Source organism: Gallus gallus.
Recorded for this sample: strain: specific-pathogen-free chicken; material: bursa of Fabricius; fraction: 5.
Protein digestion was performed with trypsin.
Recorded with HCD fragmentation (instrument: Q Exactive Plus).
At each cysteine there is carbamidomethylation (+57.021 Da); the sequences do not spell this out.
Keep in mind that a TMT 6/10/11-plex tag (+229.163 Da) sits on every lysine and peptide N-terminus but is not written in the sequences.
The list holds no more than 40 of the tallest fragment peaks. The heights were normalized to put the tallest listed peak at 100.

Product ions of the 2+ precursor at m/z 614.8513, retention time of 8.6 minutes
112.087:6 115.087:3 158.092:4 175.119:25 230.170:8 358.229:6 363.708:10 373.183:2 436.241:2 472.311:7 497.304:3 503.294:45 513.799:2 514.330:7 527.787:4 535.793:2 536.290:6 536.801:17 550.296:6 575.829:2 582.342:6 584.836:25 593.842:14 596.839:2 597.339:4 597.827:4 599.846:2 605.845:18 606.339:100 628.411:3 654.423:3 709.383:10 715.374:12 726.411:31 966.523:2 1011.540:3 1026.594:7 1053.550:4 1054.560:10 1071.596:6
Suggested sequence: QRPDLGSAR - 99%
Mods: only the fixed ones
Molecular formula: C48[13C]4H90N17[15N]O16
Calculated monoisotopic mass: 1227.6887 Da
Precursor error: -0.5 ppm
Bonds covered: 4 of 8
From protein: DNA replication licensing factor MCM4 (MCM4, E1C2U4)
Organism: Gallus gallus
Measured neutral mass: 1227.688 Da
Assigned peaks:
m/z 112.087: imm R-17
m/z 158.092: y1-17
m/z 175.119: y1
m/z 230.170: intact tag
m/z 358.229: b1
m/z 363.708: b4^2
m/z 373.183: y4-17
m/z 436.241: y8^2
m/z 497.304: b2-17
m/z 503.294: y5
m/z 514.330: b2
m/z 605.845: precursor-18^2
m/z 606.339: precursor-17^2
m/z 709.383: b4-17
m/z 715.374: y7
m/z 726.411: b4
m/z 966.523: b7-17